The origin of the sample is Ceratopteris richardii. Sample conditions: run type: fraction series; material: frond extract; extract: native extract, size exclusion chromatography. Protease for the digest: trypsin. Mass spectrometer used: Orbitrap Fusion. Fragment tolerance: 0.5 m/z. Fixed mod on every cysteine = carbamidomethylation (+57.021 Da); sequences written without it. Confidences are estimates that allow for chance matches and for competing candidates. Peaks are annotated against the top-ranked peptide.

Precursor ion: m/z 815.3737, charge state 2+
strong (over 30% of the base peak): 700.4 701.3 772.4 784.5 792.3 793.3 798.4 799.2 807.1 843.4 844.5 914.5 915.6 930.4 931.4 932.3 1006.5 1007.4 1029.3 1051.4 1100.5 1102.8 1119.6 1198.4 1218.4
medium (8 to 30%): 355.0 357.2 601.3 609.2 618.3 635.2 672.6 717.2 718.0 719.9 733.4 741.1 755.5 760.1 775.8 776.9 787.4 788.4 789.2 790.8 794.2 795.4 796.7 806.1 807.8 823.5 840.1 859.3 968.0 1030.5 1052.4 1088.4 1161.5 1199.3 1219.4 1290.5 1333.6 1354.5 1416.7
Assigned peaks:
y7: 930.4
y8 +V: 1029.3
y10++ +GM: 609.2
b7: 601.3
b8 +V: 700.4
y8 13C: 1030.5
Possible sequences:
- AAQAAGMVPDTFYCK | highly likely
Chemical formula: C71H108N18O22S2 | Bond coverage: 3 of 14 | Neutral mass: 1628.733 Da